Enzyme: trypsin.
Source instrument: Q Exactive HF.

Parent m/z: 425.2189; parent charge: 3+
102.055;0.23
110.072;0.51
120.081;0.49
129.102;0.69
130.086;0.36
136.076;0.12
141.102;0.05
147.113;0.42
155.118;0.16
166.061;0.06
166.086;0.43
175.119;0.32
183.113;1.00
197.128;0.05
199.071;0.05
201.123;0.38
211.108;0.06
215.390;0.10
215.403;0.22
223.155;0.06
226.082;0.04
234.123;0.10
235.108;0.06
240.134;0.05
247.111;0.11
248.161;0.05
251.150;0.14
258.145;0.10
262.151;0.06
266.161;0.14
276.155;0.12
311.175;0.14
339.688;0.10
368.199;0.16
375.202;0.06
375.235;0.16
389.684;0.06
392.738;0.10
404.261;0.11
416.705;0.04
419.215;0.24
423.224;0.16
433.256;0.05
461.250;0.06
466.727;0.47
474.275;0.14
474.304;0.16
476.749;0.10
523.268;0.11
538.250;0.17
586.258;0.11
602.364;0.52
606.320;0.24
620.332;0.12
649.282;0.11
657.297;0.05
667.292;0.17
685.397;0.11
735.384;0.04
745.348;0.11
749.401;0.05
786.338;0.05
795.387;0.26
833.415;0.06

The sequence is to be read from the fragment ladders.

A precursor at m/z 425.2189 with charge 3+ means a neutral mass of 1272.635 Da.

y series, C-terminal end first, starting from the mass of water plus a proton (19.018):
y1 147.113: +128.095 = K
y2 276.155: +129.042 = E
y3 423.224: +147.069 = F
y4 538.250: +115.026 = D
y5 667.292: +129.042 = E
y6 795.387: +128.095 = K
Gap from the last y ion to MH+: 478.26 = residues left unassigned

That gives (478.26 Da)KEDFEK; these steps do not settle the rest.

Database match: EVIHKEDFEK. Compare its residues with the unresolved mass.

478.26: EVIH, 478.254 by calculation
Whole peptide: calculated 1272.635 Da, measured 1272.635.

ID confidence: 99%
Ion assignments: 129.102 -> y1-H2O, 110.072 -> H immonium, 120.081 -> F immonium, 466.727 -> y7²⁺, 147.113 -> y1, 201.123 -> a2, 130.086 -> y1-NH3, 795.387 -> y6, 419.215 -> p-H2O³⁺, 102.055 -> a1, 667.292 -> y5, 538.250 -> y4, 423.224 -> y3, 266.161 -> int HK, 251.150 -> int IH, 276.155 -> y2, 523.268 -> y8²⁺, 649.282 -> y5-H2O, 258.145 -> y2-H2O, 833.415 -> b7-H2O, 211.108 -> b2-H2O, 461.250 -> b4-H2O, 389.684 -> y6-NH3²⁺, 223.155 -> int IH-CO, 240.134 -> b4²⁺